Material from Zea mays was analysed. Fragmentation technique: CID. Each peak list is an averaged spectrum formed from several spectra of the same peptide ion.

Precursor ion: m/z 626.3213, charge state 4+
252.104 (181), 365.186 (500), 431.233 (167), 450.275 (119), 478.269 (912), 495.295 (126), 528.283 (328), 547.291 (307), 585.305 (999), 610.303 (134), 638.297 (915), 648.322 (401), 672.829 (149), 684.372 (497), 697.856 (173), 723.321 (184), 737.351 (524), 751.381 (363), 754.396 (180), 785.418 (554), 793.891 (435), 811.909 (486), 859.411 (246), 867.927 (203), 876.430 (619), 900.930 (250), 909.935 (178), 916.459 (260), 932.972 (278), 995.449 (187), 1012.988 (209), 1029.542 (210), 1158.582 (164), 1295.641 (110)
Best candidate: HNIIC(cam)IEDLVHEIMTVGPHFK (confident)
Mods: carbamidomethylation on C5
Molecular formula: C112H176N30O31S2
Calculated mass: 2501.2559 Da
Matched intensity: 93%
Ion assignments: 431.23 = y3 | 528.28 = y4 | 585.31 = y5 | 684.37 = y6 | 785.42 = y7 | 916.46 = y8 | 1029.54 = y9 | 1158.58 = y10 | 1295.64 = y11 | 648.32 = y11^2 | 697.86 = y12^2 | 754.40 = y13^2 | 811.91 = y14^2 | 876.43 = y15^2 | 932.97 = y16^2 | 1012.99 = y17^2 | 252.10 = b2 | 365.19 = b3 | 478.27 = b4 | 638.30 = b5 | 751.38 = b6 | 995.45 = b8 | 672.83 = b11^2 | 737.35 = b12^2 | 793.89 = b13^2 | 859.41 = b14^2 | 909.94 = b15^2 | 900.93 = b15-H2O^2 | 450.28 = a4 | 610.30 = a5